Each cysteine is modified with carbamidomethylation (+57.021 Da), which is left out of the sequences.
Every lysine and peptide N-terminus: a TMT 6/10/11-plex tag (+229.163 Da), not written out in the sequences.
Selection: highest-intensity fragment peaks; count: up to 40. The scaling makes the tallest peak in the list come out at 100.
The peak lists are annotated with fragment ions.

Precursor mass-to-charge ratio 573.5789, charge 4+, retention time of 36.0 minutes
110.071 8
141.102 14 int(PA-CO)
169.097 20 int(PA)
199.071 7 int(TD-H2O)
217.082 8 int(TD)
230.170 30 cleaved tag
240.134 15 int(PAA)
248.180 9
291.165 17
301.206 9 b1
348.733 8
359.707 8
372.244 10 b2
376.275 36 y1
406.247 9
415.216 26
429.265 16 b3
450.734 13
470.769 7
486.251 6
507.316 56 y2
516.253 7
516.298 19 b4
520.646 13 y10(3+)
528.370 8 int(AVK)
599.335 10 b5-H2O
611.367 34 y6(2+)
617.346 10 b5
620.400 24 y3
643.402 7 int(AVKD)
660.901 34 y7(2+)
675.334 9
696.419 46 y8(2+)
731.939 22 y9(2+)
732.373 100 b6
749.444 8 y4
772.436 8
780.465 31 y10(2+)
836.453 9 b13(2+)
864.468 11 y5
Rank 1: AAGSTDPAAVKDEIMK - 99%
PTMs: only the fixed ones; Error: +2.3 ppm; Backbone bonds with an ion: 15 of 15; From protein: Branched-chain amino acid ABC transporter substrate-binding protein (DQK91_04950, A0A6P1ZNW6); Neutral mass: 2290.286 Da; Order not shown by the fragments: none

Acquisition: The sample material stems from Oceanidesulfovibrio marinus. Sample details: run type: fraction series; strain: CS1; material: cells. Digested with trypsin. Data were collected with HCD fragmentation on Q Exactive Plus.